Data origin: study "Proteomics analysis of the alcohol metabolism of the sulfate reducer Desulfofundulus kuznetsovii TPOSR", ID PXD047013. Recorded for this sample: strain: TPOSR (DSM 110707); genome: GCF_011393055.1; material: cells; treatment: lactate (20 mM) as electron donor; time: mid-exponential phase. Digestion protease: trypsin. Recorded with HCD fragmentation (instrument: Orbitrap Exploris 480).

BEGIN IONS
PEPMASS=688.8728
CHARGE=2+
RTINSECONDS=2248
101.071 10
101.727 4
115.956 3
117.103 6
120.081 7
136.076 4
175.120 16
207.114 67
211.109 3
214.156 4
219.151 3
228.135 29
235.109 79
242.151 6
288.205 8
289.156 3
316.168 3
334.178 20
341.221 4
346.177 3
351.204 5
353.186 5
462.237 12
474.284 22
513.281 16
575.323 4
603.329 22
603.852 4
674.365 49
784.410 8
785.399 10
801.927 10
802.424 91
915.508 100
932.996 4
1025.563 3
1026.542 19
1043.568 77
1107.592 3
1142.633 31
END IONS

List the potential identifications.
SFVQLQAEWIR [0.99]

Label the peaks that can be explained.
y1+ at 175.120; y2+ at 288.205; y3+ at 474.284; y4+ at 603.329; y5+ at 674.365; y6+ at 802.424; y7+ at 915.508; y8+ at 1043.568; y9+ at 1142.633; b2+ at 235.109; b3+ at 334.178; b4+ at 462.237; b5+ at 575.323; y6-H2O+ at 784.410; y6-NH3+ at 785.399; y8-H2O+ at 1025.563; y8-NH3+ at 1026.542; y8-H2O++ at 513.281; b3-H2O+ at 316.168; a2+ at 207.114; internal QL-CO at 214.156; internal VQ at 228.135; internal QL at 242.151; internal VQL at 341.221; imm(Q) at 101.071; imm(F) at 120.081

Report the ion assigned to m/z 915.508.
At m/z 915.508 the ion is y7+, which denotes the last 7 residues (LQAEWIR), charge 1+.

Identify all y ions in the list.
y1, y2, y3, y4, y5, y6, y7, y8 and y9.

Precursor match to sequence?
The deviation from the calculated m/z of 688.8697 is +4.5 ppm.